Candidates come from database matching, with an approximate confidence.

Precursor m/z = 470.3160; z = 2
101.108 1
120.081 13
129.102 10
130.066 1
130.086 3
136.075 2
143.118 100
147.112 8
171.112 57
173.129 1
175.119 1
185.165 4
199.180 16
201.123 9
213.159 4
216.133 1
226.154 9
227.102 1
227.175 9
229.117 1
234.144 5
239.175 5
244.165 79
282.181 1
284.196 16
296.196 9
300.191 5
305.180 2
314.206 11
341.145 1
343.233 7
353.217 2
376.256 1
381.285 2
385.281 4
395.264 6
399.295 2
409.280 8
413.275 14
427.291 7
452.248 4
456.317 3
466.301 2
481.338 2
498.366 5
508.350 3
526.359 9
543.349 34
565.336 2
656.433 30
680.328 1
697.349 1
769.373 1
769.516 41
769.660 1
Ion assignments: 147.11 = y1+ +K, 244.17 = y2+ +P, 343.23 = y3+ +V, 456.32 = y4+ +L, 543.35 = y5+ +S, 656.43 = y6+ +L, 769.52 = y7+ +L, 171.11 = b2+ +AV, 284.20 = b3+ +L, 129.10 = y1-H2O+, 130.09 = y1-NH3+, 226.15 = y2-H2O+, 376.26 = y7-H2O++, 466.30 = b5-H2O+, 143.12 = a2+, 173.13 = internal LS-CO, 185.17 = internal VL-CO, 199.18 = internal LL-CO, 201.12 = internal LS, 213.16 = internal VL, 227.18 = internal LL, 282.18 = internal SLV-H2O, 296.20 = internal LLS-H2O, 300.19 = internal SLV, 314.21 = internal LLS, 413.28 = internal VLLS, 427.29 = internal LLSL, 101.11 = imm(K)
Rank 1: AVLLSLVPK
Match confidence: 99%
PTMs: none; Chemical formula: C45H82N10O11; Monoisotopic mass: 938.6165 Da; Error: +1.1 ppm; Bond coverage: 7 of 8; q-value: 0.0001; Residues whose order the peaks leave open: A1-V2

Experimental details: The sample is from Marchantia polymorpha. Experimental condition: run type: fraction series; material: thallus with rhizoids; pooled conditions: Tak-1, Tak-2, Mpfer-1, Mpmri-1; extract: strong cation exchange fractionation; fraction: SCX fraction 7. Digestion enzyme: trypsin. Acquisition: HCD on Q Exactive Plus.